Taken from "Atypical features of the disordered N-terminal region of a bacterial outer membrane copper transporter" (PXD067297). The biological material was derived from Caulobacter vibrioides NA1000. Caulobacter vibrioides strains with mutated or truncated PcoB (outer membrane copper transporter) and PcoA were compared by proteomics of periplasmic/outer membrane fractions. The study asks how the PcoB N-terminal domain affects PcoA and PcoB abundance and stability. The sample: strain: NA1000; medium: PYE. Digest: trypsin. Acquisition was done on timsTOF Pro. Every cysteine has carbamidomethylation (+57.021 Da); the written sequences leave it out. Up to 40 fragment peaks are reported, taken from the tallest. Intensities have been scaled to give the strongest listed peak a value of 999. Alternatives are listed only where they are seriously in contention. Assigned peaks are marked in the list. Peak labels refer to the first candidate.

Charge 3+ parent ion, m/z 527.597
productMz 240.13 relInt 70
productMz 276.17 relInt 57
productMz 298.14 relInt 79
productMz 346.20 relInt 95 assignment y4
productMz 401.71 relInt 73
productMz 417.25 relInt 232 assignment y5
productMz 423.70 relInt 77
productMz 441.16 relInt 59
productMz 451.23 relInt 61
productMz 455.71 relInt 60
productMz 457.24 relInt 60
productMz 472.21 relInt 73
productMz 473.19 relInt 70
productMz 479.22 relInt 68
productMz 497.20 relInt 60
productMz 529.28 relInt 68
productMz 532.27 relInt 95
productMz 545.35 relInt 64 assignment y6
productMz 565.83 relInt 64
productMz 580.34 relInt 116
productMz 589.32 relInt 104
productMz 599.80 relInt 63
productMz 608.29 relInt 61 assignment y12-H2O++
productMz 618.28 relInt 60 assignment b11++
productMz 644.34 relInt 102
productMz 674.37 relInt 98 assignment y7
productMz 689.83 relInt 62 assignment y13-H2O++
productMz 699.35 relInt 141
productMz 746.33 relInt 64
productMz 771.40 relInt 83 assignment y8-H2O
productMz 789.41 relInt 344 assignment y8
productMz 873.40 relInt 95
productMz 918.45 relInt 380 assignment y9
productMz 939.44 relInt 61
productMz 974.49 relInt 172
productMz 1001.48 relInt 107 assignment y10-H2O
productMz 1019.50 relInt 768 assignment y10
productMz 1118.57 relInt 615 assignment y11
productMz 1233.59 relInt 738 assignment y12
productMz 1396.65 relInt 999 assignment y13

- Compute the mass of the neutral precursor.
  Mass (neutral) 1579.769 Da, computed as (m/z − 1.00728) × 3.

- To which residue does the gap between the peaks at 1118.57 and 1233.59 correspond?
  That is a gap of 115.02, so it matches aspartate (D) (residue mass 115.03).

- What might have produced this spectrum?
  * ALYDVTEDEKAAGAK: 99%

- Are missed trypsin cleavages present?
  The enzyme failed to cut after K10, giving a count of 1.